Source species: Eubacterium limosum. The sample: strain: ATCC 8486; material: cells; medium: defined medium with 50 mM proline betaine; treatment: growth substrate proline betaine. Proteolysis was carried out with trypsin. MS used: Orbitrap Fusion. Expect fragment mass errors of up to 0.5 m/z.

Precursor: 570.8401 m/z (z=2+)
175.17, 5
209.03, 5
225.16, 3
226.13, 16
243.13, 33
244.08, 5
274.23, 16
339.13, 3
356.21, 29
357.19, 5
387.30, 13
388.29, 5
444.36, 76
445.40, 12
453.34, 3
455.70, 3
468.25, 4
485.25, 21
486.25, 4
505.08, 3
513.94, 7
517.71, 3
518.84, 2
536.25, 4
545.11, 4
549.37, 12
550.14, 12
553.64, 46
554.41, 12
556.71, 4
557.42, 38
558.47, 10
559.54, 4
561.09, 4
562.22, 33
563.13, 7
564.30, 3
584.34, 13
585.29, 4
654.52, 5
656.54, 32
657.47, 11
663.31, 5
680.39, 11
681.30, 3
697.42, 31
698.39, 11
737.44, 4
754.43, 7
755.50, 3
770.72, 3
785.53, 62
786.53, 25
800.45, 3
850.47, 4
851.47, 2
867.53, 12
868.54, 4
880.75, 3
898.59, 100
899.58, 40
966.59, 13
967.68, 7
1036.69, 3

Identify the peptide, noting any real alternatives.
NQLEVLGLVR - confident

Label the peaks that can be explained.
y1 at 175.17, y2 at 274.23, y3 at 387.30, y4 at 444.36, y5 at 557.42, y6 at 656.54, y7 at 785.53, y8 at 898.59, y9^2 at 513.94, b2 at 243.13, b3 at 356.21, b4 at 485.25, b5 at 584.34, b6 at 697.42, b7 at 754.43, b8 at 867.53, b9 at 966.59, b2-H2O at 225.16, b2-NH3 at 226.13, b3-NH3 at 339.13, b4-NH3 at 468.25, b6-NH3 at 680.39, b7-NH3 at 737.44, b8-NH3 at 850.47, precursor-H2O^2 at 562.22, b3+i at 357.19, y4+i at 445.40, b4+i at 486.25, y5+i at 558.47, b5+i at 585.29, y6+i at 657.47, b6-NH3+i at 681.30, b6+i at 698.39, b7+i at 755.50, y7+i at 786.53, b8-NH3+i at 851.47, b8+i at 868.54, y8+i at 899.58, b9+i at 967.68

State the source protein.
ABC transporter ATP-binding protein (PTZ04_09180, A0ABT5UNB8), residues 170 to 179; it is shared, with other genes numbering 1.

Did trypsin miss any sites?
None.

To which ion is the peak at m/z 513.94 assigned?
The m/z 513.94 peak is y9^2, meaning the last 9 residues (QLEVLGLVR), charge 2+.